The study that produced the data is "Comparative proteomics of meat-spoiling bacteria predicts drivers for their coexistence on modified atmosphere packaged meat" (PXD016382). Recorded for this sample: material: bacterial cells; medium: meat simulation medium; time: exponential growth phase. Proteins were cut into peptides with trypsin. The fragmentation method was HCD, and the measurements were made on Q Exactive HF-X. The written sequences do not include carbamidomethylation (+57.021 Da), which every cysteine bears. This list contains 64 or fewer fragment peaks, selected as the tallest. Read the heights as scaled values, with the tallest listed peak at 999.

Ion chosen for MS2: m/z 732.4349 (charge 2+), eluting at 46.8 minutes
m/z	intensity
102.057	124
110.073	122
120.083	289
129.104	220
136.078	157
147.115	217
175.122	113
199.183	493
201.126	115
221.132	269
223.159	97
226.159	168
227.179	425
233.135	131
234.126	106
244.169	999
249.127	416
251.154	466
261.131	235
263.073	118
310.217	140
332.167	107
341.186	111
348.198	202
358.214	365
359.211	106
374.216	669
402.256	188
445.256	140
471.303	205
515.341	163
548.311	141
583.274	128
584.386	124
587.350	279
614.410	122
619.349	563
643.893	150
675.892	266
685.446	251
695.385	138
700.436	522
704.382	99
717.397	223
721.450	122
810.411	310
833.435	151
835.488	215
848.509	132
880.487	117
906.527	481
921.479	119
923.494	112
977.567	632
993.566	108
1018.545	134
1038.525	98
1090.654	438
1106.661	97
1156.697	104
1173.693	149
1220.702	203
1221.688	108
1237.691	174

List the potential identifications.
ILM[Oxidation]LAANHILNPK [0.99]

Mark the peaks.
147.115 = y1, 244.169 = y2, 358.214 = y3, 471.303 = y4, 584.386 = y5, 721.450 = y6, 835.488 = y7, 906.527 = y8, 977.567 = y9, 1090.654 = y10, 1237.691 = y11, 619.349 = y11^2, 675.892 = y12^2, 227.179 = b2, 374.216 = b3, 880.487 = b8, 993.566 = b9, 1106.661 = b10, 1220.702 = b11, 129.104 = y1-H2O, 226.159 = y2-H2O, 341.186 = y3-NH3, 445.256 = y8-NH3^2, 1173.693 = y11-CH4SO, 587.350 = y11-CH4SO^2, 643.893 = y12-CH4SO^2, 310.217 = b3-CH4SO, 1156.697 = b11-CH4SO, 199.183 = a2, 700.436 = precursor-CH4SO^2, 223.159 = int. HI-CO, 233.135 = int. LM[Oxidation]-CO, 251.154 = int. HI, 261.131 = int. LM[Oxidation], 332.167 = int. M[Oxidation]LA, 110.073 = Imm-H

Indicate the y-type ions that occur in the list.
y1, y2, y3, y4, y5, y6, y7, y8, y9, y10, y11 and y12.